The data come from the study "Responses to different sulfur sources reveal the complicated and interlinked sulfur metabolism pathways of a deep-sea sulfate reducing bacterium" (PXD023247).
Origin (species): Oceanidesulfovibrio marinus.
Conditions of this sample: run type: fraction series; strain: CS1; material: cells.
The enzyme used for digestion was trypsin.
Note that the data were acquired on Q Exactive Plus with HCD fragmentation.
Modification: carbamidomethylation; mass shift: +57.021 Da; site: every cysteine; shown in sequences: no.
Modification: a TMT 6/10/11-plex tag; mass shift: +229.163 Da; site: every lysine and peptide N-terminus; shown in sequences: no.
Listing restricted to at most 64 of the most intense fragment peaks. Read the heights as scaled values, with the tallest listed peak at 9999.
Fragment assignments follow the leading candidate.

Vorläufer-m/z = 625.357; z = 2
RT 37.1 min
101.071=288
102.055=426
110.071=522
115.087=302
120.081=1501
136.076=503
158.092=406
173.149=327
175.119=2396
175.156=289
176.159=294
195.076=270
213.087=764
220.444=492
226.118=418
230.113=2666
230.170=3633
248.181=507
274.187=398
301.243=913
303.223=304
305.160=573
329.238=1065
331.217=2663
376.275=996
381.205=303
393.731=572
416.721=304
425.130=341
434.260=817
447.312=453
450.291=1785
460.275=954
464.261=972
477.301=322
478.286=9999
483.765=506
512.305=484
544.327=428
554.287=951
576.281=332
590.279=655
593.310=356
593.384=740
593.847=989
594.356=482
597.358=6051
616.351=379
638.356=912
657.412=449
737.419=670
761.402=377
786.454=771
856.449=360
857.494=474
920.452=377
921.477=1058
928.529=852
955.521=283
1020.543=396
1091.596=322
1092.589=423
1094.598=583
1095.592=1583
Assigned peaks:
ion	m/z
y_1+	175.119
y_4+	464.261
y_8+	921.477
b_1+	329.238
b_3+	544.327
b_4+	657.412
b_5+	786.454
b_6+	857.494
b_7+	928.529
y_1-NH3+	158.092
y_2-NH3+	305.160
y_5-NH3+	576.281
a_1+	301.243
precursor-H2O++	616.351
imm(Q)	101.071
imm(E)	102.055
imm(F)	120.081
intact tag	230.170
Peptide: VSQIEAAFR
Posterior probability: 0.99
Chemical formula: C53[13C]4H93N14[15N]O16
Calculated mass: 1248.7029 Da
Matched intensity: 27%
Bonds covered: 7 of 8
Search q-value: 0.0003
Protein's organism: Oceanidesulfovibrio marinus
Order taken from the database: S2-Q3